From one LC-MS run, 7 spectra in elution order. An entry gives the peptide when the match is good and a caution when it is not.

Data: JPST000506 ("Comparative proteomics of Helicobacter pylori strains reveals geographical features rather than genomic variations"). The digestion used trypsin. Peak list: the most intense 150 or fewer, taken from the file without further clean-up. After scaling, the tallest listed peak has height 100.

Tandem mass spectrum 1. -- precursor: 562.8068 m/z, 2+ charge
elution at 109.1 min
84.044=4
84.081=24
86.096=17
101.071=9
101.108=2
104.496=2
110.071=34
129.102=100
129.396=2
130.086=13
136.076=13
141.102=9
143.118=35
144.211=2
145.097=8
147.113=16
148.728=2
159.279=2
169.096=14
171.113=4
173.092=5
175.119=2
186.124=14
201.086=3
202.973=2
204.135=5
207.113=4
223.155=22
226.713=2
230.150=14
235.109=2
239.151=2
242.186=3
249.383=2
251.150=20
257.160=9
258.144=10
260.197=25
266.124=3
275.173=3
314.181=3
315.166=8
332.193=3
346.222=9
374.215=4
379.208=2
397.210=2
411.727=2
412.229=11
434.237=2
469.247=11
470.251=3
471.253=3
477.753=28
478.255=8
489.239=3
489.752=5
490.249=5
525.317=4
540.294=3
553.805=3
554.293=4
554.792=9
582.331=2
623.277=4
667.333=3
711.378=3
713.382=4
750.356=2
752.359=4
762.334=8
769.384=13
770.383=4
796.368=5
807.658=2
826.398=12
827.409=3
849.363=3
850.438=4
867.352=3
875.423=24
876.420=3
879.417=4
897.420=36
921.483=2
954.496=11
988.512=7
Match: GLK(+57.02)DELHQK [0.65]; alternatively GLKDE(+57.02)LHQK [0.05]; alternatively something else [0.30]
Neutral mass: 1123.599 Da
Assignments, taking the likeliest candidate: 84.044 -> Imm-E-H2O; 84.081 -> Imm-K-NH3; 86.096 -> Imm-L/I; 101.071 -> Imm-Q; 101.108 -> Imm-K; 110.071 -> Imm-H; 129.102 -> y1-H2O; 130.086 -> y1-NH3; 143.118 -> a2; 147.113 -> y1; 171.113 -> b2; 257.160 -> y2-H2O; 258.144 -> y2-NH3; 275.173 -> y2; 379.208 -> int(LHQ); 412.229 -> y3; 469.247 -> y7-NH3 2+; 471.253 -> b4; 477.753 -> y7 2+; 478.255 -> y7 2+ isotope; 489.752 -> b8 2+; 490.249 -> b8 2+ isotope; 525.317 -> y4; 553.805 -> precursor-H2O 2+; 554.293 -> precursor-NH3 2+; 713.382 -> b6; 752.359 -> y6-NH3; 769.384 -> y6; 770.383 -> y6 isotope; 850.438 -> b7; 954.496 -> y7

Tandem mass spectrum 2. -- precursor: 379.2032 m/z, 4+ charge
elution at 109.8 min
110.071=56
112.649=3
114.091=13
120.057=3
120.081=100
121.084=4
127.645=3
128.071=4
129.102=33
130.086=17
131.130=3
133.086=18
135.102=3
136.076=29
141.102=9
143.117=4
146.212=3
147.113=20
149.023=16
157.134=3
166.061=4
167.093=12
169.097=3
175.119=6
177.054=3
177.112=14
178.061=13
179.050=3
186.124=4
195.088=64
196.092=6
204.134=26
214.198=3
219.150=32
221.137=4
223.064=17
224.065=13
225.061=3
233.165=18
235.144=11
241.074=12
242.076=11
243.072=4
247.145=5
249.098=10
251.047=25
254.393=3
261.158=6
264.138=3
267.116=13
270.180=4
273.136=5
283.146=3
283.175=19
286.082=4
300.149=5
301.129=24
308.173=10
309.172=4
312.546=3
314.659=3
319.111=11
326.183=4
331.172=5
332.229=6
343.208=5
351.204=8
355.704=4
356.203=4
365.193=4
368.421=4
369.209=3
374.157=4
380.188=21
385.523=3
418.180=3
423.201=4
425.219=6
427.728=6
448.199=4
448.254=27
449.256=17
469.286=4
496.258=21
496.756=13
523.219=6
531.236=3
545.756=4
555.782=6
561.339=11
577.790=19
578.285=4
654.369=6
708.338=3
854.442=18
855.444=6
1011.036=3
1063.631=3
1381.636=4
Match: LFVYHAENAHK(+57.02)K [0.65]; alternatively LFVYHAENAH(+57.02)KK [0.05]; alternatively something else [0.30]
Neutral mass: 1512.784 Da
Assignments, taking the likeliest candidate: 110.071 -> Imm-H; 120.081 -> Imm-F; 121.084 -> Imm-F isotope; 129.102 -> y1-H2O; 130.086 -> y1-NH3; 136.076 -> Imm-Y; 147.113 -> y1; 233.165 -> a2; 235.144 -> y3 2+; 261.158 -> b2; 331.172 -> y8 3+; 332.229 -> y2; 385.523 -> y9 3+; 427.728 -> y7 2+; 469.286 -> y3; 496.258 -> y8 2+; 496.756 -> y8 2+ isotope; 577.790 -> y9 2+; 654.369 -> y5; 854.442 -> y7; 855.444 -> y7 isotope

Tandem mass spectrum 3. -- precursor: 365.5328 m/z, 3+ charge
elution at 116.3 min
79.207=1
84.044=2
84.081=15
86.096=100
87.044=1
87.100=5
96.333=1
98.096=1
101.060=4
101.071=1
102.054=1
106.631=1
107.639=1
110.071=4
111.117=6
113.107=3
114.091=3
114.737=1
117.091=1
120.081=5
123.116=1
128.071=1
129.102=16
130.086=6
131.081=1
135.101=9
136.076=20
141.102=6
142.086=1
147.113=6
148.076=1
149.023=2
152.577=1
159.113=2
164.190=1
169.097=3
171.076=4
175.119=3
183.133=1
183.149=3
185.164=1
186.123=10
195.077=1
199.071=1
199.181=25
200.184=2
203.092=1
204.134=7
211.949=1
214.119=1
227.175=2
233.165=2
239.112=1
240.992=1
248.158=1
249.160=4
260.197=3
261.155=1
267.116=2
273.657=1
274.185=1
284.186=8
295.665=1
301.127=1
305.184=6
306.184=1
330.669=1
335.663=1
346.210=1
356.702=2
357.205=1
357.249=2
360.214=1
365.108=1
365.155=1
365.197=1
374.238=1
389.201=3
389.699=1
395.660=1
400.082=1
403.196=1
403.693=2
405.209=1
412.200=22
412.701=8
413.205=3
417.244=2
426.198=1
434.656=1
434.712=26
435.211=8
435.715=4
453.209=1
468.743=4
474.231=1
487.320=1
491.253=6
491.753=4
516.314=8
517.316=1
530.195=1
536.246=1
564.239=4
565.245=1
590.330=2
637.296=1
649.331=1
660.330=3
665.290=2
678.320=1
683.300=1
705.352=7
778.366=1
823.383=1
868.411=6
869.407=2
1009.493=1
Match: LIYDRE(+57.02)TK [0.55]; alternatively something else [0.45]
Neutral mass: 1093.577 Da
Assignments: 84.081 -> Imm-K-NH3; 86.096 -> Imm-L/I; 87.100 -> Imm-L/I isotope; 129.102 -> y1-H2O; 130.086 -> y1-NH3; 136.076 -> Imm-Y; 147.113 -> y1; 199.181 -> a2; 200.184 -> a2 isotope; 227.175 -> b2; 248.158 -> y2; 295.665 -> y4 2+; 426.198 -> y6-NH3 2+; 434.712 -> y6 2+; 435.211 -> y6 2+ isotope; 435.715 -> y6 2+ 2nd isotope; 491.253 -> y7 2+; 491.753 -> y7 2+ isotope; 590.330 -> y4; 705.352 -> y5; 868.411 -> y6; 869.407 -> y6 isotope

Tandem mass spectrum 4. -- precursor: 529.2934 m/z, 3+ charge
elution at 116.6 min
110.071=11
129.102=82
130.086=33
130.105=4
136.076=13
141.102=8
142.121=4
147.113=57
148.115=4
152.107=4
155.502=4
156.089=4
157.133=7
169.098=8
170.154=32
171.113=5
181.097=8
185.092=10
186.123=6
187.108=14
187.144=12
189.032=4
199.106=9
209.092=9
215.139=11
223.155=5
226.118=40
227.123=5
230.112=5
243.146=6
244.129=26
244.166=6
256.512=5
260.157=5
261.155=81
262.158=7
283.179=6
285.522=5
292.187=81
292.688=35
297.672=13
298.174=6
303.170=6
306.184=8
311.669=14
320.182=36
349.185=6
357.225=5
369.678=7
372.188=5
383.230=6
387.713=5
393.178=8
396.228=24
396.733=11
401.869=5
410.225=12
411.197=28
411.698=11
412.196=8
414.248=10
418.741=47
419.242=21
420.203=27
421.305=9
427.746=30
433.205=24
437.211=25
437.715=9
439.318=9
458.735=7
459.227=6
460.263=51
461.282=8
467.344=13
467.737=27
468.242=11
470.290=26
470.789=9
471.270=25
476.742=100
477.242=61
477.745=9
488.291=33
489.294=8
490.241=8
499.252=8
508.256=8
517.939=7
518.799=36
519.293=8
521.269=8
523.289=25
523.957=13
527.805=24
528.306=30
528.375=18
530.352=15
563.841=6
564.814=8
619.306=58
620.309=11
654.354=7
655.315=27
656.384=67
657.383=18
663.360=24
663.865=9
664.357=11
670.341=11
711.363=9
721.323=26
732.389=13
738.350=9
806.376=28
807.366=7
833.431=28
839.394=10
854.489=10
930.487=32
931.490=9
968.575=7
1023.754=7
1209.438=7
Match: RLSNK(+57.02)PTISVGDNK [0.70]; alternatively (+57.02)-RLSNKPTISVGDNK [0.20]
Neutral mass: 1584.858 Da
Assignments, taking the likeliest candidate: 129.102 -> y1-H2O; 130.086 -> y1-NH3; 130.105 -> y1-H2O isotope; 147.113 -> y1; 148.115 -> y1 isotope; 243.146 -> y2-H2O; 244.129 -> y2-NH3; 261.155 -> y2; 262.158 -> y2 isotope; 320.182 -> b5-NH3 2+; 357.225 -> b3; 418.741 -> b7-H2O 2+; 419.242 -> b7-H2O 2+ isotope; 427.746 -> b7 2+; 433.205 -> y4; 471.270 -> b4; 518.799 -> b9-H2O 2+; 519.293 -> b9-NH3 2+; 523.289 -> precursor-H2O 3+; 619.306 -> y6; 620.309 -> y6 isotope; 654.354 -> b12-H2O 2+; 656.384 -> b5; 657.383 -> b5 isotope; 663.360 -> b12 2+; 663.865 -> b12 2+ isotope; 732.389 -> y7; 833.431 -> y8; 854.489 -> b7; 930.487 -> y9; 931.490 -> y9 isotope

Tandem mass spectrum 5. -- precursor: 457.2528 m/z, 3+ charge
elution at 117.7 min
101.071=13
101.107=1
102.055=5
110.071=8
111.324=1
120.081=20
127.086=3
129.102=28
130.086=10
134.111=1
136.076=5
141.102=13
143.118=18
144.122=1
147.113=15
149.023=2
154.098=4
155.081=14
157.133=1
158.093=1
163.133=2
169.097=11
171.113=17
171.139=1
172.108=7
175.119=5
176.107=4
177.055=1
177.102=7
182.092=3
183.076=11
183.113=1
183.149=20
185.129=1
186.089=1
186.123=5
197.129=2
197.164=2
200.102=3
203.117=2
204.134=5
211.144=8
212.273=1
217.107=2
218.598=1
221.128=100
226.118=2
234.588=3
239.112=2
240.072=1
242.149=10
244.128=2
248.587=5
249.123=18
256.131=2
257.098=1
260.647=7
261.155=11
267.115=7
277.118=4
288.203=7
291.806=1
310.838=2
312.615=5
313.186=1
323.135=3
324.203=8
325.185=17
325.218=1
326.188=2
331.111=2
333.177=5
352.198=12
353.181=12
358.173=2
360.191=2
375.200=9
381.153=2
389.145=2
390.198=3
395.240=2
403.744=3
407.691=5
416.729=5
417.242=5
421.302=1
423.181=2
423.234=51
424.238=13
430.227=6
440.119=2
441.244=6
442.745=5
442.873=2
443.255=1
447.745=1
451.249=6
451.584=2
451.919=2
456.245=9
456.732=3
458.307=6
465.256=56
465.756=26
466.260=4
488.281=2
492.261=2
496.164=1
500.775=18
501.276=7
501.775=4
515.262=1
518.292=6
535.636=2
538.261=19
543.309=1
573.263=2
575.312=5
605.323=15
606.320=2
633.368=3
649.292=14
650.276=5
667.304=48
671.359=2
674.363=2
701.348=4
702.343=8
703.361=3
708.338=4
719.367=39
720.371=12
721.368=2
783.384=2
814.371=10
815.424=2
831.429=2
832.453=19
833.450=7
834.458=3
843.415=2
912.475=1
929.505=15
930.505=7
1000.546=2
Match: QAGLAPLNSKGE(+57.02)K [0.60]; alternatively QAGLAPLNSK(+57.02)GEK [0.15]; alternatively something else [0.25]
Neutral mass: 1368.737 Da
Assignments, taking the likeliest candidate: 101.071 -> a1; 101.107 -> Imm-K; 129.102 -> y1-H2O; 130.086 -> y1-NH3; 147.113 -> y1; 172.108 -> a2; 182.092 -> b2-H2O; 183.076 -> b2-NH3; 200.102 -> b2; 239.112 -> b3-H2O; 242.149 -> int(AGL); 313.186 -> int(AGLA); 325.185 -> int(PLN); 326.188 -> int(PLN) isotope; 333.177 -> y2; 352.198 -> b4-H2O; 353.181 -> b4-NH3; 360.191 -> y6 2+; 390.198 -> y3; 416.729 -> y7 2+; 423.234 -> b5-H2O; 424.238 -> b5-H2O isotope; 441.244 -> b5; 451.249 -> precursor-H2O 3+; 451.584 -> precursor-H2O 3+ isotope; 451.919 -> precursor-H2O 3+ 2nd isotope; 465.256 -> y8 2+; 465.756 -> y8 2+ isotope; 466.260 -> y8 2+ 2nd isotope; 492.261 -> y9-NH3 2+; 500.775 -> y9 2+; 501.276 -> y9 2+ isotope; 501.775 -> y9 2+ 2nd isotope; 518.292 -> y4; 605.323 -> y5; 633.368 -> b7-H2O; 702.343 -> y6-NH3; 719.367 -> y6; 720.371 -> y6 isotope; 721.368 -> y6 2nd isotope; 815.424 -> y7-NH3; 832.453 -> y7; 833.450 -> y7 isotope; 834.458 -> y7 2nd isotope; 912.475 -> y8-NH3; 929.505 -> y8; 930.505 -> y8 isotope; 1000.546 -> y9

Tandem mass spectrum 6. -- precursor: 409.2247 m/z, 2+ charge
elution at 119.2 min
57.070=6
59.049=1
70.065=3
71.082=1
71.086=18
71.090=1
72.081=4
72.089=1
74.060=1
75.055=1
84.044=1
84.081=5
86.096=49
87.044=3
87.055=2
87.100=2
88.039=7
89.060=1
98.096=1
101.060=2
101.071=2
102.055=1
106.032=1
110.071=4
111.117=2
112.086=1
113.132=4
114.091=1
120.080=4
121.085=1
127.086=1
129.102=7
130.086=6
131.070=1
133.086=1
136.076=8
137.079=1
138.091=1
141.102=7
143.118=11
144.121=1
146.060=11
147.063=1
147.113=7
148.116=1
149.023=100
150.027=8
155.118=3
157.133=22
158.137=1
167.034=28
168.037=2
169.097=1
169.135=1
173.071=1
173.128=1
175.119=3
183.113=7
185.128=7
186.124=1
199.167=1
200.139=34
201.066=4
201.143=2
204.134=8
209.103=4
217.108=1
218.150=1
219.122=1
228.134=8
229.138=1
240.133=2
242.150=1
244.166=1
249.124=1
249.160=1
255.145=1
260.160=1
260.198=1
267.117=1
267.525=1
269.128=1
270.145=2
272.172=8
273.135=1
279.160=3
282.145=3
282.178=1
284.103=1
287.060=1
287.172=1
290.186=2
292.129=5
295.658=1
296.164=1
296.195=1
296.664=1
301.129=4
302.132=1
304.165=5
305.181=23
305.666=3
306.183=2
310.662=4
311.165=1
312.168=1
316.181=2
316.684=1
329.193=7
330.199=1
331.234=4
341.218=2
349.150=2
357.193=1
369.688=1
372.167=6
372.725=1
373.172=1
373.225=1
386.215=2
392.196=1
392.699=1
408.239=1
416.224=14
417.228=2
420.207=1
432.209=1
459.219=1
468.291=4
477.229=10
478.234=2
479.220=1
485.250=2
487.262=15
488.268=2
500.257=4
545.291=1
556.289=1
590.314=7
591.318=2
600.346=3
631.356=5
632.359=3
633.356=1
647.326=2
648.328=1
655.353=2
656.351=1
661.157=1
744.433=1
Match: no confident match
Neutral mass: 816.435 Da

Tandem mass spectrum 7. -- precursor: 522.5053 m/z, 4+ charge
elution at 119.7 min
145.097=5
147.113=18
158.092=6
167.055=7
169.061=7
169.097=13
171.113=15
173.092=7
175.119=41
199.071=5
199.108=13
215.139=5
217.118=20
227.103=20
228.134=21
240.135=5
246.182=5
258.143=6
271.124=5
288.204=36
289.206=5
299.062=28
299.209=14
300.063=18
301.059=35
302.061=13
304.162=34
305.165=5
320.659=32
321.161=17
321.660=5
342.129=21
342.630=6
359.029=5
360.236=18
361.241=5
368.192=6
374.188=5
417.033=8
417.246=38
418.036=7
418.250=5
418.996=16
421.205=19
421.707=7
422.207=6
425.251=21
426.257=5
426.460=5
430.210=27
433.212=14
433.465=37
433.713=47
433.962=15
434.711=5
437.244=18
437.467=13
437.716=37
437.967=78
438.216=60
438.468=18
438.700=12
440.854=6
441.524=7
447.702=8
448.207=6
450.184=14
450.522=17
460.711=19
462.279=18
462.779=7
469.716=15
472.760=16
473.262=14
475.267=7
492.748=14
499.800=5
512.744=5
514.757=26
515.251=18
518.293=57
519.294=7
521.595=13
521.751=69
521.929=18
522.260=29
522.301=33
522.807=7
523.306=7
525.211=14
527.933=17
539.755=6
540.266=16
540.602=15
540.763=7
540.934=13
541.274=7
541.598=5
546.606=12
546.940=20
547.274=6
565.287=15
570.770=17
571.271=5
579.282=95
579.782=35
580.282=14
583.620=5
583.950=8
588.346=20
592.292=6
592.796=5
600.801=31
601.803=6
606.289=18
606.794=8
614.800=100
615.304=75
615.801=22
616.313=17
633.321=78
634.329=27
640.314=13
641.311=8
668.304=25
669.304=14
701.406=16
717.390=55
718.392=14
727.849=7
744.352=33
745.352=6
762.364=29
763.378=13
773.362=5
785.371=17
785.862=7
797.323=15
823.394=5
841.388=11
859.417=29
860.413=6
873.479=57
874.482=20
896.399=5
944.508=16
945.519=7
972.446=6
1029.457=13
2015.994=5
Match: KQEETQRQEAPEDTLER [0.75]; alternatively something else [0.25]
Neutral mass: 2085.992 Da
Assignments: 158.092 -> y1-NH3; 175.119 -> y1; 240.135 -> b2-NH3; 304.162 -> y2; 305.165 -> y2 isotope; 342.129 -> int(PED); 368.192 -> b3-H2O; 417.246 -> y3; 418.250 -> y3 isotope; 421.205 -> y7-H2O 2+; 421.707 -> y7-H2O 2+ isotope; 422.207 -> y7-H2O 2+ 2nd isotope; 430.210 -> y7 2+; 514.757 -> b8 2+; 515.251 -> b4; 518.293 -> y4; 519.294 -> y4 isotope; 570.770 -> b9-NH3 2+; 571.271 -> b9-NH3 2+ isotope; 579.282 -> b9 2+; 579.782 -> b9 2+ isotope; 580.282 -> b9 2+ 2nd isotope; 606.289 -> b10-NH3 2+; 606.794 -> b10-NH3 2+ isotope; 614.800 -> b10 2+; 615.304 -> b10 2+ isotope; 615.801 -> b10 2+ 2nd isotope; 633.321 -> y5; 634.329 -> y5 isotope; 727.849 -> b12 2+; 744.352 -> b6; 745.352 -> b6 isotope; 762.364 -> y6; 859.417 -> y7; 860.413 -> y7 isotope